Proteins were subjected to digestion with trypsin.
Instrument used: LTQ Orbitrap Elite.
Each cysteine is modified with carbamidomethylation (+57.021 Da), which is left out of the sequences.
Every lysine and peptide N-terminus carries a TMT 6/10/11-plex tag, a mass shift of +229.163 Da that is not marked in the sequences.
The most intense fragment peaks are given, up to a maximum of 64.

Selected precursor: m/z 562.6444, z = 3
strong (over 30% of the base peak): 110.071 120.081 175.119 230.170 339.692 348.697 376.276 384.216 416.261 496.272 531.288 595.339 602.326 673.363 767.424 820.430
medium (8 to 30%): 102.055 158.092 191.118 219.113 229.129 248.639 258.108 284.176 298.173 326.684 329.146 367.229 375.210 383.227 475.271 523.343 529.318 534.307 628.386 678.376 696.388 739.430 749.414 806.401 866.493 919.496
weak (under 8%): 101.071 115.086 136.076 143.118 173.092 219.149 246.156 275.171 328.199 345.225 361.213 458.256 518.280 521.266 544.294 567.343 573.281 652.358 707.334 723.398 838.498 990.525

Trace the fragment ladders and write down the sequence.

The precursor, m/z 562.6444 with charge state 3+, has neutral mass 1684.911 Da.

The y series is read from the C-terminus and starts from water plus a proton (19.018):
y1 175.119: +156.101 = R
y2 246.156: +71.037 = A
y3 345.225: +99.069 = V
y4 416.261: +71.036 = A
y5 531.288: +115.027 = D
y6 602.326: +71.038 = A
y7 673.363: +71.037 = A
y8 820.430: +147.067 = F
y9 919.496: +99.066 = V
From the end of the y ladder to the whole peptide (MH+): 766.42 = a gap (residues unknown)

The b-ion series, read from the N-terminus, with a start of 1.007 (one proton):
b1 367.229: +366.222 = H with the terminal +229.16
b2 496.272: +129.043 = E
b3 595.339: +99.067 = V
b4 696.388: +101.049 = T
b5 767.424: +71.036 = A
b6 866.493: +99.069 = V

The matching sequence is HEVTAVFAADAVAR, which has a calculated mass of 1684.910 Da.

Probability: 0.99
Labelled peaks: [(175.119, "y1"), (246.156, "y2"), (345.225, "y3"), (416.261, "y4"), (531.288, "y5"), (602.326, "y6"), (673.363, "y7"), (820.430, "y8"), (919.496, "y9"), (367.229, "b1"), (496.272, "b2"), (248.639, "b2 2+"), (595.339, "b3"), (298.173, "b3 2+"), (696.388, "b4"), (348.697, "b4 2+"), (767.424, "b5"), (384.216, "b5 2+"), (866.493, "b6"), (158.092, "y1-NH3"), (229.129, "y2-NH3"), (328.199, "y3-NH3"), (678.376, "b4-H2O"), (339.692, "b4-H2O 2+"), (749.414, "b5-H2O"), (375.210, "b5-H2O 2+"), (567.343, "a3"), (739.430, "a5"), (838.498, "a6"), (173.092, "internal-TA"), (191.118, "internal-FA-CO"), (219.113, "internal-FA"), (258.108, "internal-AAD"), (329.146, "internal-AADA"), (102.055, "immonium E"), (110.071, "immonium H"), (120.081, "immonium F"), (230.170, "tag ion")]